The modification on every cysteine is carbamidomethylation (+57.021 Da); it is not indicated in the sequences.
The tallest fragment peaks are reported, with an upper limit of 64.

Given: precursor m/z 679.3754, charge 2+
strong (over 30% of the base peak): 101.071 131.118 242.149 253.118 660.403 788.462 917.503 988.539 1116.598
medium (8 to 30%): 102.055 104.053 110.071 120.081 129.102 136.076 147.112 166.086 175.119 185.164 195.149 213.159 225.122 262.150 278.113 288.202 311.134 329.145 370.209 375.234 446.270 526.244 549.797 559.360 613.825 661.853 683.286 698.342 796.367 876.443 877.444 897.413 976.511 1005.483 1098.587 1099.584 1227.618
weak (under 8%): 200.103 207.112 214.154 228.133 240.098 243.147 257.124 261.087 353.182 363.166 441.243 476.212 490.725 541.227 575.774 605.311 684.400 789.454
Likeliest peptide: LQQAEQTLASLR
Reliability: 0.99
Lower-ranked matches: nothing close
Elemental formula: C57H100N18O20
Calculated mass: 1356.7361 Da
Explained intensity: 60%
Backbone bonds with an ion: 10 of 11
Identified fragments: immonium Q 101.071, immonium E 102.055, y1 175.119, internal QA 200.103, a2 214.154, b2-NH3 225.122, b2 242.149, internal QQ 257.124, y2 288.202, internal QAE-H2O 311.134, internal QAE 329.145, b3-NH3 353.182, b3 370.209, y3 375.234, b4 441.243, y4 446.270, y10-H2O^2+ 549.797, y5 559.360, y11-H2O^2+ 613.825, y6 660.403, b6 698.342, y7 788.462, y8 917.503, y9 988.539, y10-H2O 1098.587, y10-H2O 13C 1099.584, y10 1116.598

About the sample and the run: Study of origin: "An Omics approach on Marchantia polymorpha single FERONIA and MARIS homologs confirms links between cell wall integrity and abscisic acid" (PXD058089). Sample: Marchantia polymorpha. Sample conditions: run type: fraction series; material: thallus with rhizoids; pooled conditions: Tak-1, Tak-2, Mpfer-1, Mpmri-1; extract: strong cation exchange fractionation; fraction: SCX fraction 7. Enzyme used for proteolysis: trypsin. For these measurements the instrument was Q Exactive Plus and fragmentation was done by HCD.